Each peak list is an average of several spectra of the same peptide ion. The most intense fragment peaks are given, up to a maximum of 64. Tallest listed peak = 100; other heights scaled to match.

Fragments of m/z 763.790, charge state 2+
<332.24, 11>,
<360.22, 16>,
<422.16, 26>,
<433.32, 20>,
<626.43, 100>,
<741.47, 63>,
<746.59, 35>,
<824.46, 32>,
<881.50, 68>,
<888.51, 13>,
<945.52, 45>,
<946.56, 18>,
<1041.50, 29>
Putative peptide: C[Carbamidomethyl]FNC[Carbamidomethyl]GM[Oxidation]DGHWAR
Chance of being right: 0.90
Share of listed intensity explained: 56%
Bond coverage: 5 of 11
Ions assigned: 422.16 -> b3; 626.43 -> y5; 741.47 -> y6; 888.51 -> y7; 945.52 -> y8; 946.56 -> y8+i

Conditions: Organism: Zea mays. MS/MS fragmentation: HCD. Low-resolution MS/MS; allow 0.5 m/z on fragment masses.